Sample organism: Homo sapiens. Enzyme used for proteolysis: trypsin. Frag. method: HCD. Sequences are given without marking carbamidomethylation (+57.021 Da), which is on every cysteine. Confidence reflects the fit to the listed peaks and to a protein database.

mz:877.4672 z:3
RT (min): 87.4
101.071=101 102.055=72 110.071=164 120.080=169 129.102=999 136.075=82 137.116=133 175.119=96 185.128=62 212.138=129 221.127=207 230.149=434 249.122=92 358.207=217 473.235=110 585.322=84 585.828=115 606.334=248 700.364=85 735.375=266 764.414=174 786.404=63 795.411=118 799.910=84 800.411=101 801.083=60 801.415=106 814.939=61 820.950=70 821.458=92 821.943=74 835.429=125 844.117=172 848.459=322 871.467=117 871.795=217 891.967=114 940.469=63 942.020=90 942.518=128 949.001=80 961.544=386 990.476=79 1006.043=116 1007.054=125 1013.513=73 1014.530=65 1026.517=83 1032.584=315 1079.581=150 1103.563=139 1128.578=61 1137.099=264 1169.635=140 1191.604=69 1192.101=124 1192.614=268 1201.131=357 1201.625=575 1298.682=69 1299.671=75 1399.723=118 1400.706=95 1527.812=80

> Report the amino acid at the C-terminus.
Arginine, symbol R.

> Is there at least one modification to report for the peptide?
Modifications to report: none.

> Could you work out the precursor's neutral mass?
2629.380 Da [(m/z − 1.00728) × 3].

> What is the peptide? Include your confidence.
1. TKQDFQELIKTEHALLEGFNIR [0.99]

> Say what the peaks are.
1201.63  y(20)++ iso1
230.15  b(2)
961.54  y(8)
1201.13  y(20)++
848.46  y(7)
1032.58  y(9)
1192.61  y(20)-NH3++
735.38  y(6)
1137.10  y(19)++
606.33  y(5)
871.80  p-NH3+++
358.21  b(3)
764.41  y(13)++
120.08  imm. F
110.07  imm. H
1079.58  y(18)++
1169.64  y(10)
1103.56  b(9)
212.14  b(2)-H2O
942.52  y(16)++ iso1
835.43  b(14)++
1399.72  y(12)
871.47  p-H2O+++
1006.04  y(17)++
585.83  y(10)++ iso1
891.97  b(15)++
473.24  b(4)
801.42  y(20)+++ iso1
101.07  imm. Q
800.41  b(13)++ iso1
175.12  y(1)
821.46  y(14)++ iso1
942.02  y(16)++
700.36  y(12)++
799.91  b(13)++
585.32  y(10)++
1527.81  y(13)
990.48  b(8)
102.06  imm. E
820.95  y(14)++
1298.68  y(11)
185.13  internal-AL
1128.58  y(19)-NH3++
801.08  y(20)+++